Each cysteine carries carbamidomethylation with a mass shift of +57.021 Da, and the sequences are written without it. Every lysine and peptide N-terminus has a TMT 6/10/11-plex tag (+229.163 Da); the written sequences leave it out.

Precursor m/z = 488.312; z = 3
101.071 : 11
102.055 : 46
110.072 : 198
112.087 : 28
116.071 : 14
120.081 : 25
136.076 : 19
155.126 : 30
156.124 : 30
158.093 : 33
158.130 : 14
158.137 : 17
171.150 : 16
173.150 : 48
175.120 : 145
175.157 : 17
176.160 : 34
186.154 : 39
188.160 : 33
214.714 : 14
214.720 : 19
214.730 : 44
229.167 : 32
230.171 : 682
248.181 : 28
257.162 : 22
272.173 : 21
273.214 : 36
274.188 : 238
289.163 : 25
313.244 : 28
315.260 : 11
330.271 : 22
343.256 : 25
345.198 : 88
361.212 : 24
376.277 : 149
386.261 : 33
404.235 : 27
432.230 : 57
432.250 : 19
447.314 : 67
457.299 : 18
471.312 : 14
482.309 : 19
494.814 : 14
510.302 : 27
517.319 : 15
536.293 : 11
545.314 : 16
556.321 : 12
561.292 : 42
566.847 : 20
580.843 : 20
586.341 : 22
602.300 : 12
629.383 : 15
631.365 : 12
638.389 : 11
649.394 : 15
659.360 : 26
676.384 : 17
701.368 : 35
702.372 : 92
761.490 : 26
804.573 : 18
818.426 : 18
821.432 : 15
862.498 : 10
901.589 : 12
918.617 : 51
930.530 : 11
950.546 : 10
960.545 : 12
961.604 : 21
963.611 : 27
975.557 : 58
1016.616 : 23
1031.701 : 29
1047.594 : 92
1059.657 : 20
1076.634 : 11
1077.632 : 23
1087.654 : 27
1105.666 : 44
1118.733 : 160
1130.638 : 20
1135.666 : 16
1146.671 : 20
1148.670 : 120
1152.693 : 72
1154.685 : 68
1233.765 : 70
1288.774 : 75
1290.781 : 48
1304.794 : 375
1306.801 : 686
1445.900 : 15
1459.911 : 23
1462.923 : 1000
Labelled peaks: tag ion 230.171, b(1) 345.198, y(1) 376.277, a(2) 404.235, b(2) 432.230, y(2) 447.314, precursor-H2O^3 482.309, a(3) 517.319, b(3) 545.314, a(4) 631.365, b(4) 659.360, y(3) 804.573, y(4)-NH3 901.589, y(4) 918.617, b(5) 1016.616, y(5) 1031.701, a(6) 1059.657, b(6) 1087.654, y(6) 1118.733, precursor 1462.923
Matches:
#1 DSINKAK, probability 0.90
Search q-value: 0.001
Protein match: DNA polymerase delta subunit 2 (POLD2, P49005)
Protein positions: 256-262
Organism: Homo sapiens

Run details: The specimen is from Homo sapiens. Experimental condition: strain: iPSC line with NKX2-1 GFP and SFTPC tdTomato reporters; material: iPSC-derived alveolar epithelial type 2 cells; genotype: doxycycline-inducible KRAS G12D in AAVS1; extract: whole proteome; tmt mix: doxycycline vs vehicle. The proteins underwent trypsin digestion. Run on Q Exactive HF-X. Peaks come from MaxQuant's processed lists, in which most multiply charged fragments are given as 1+.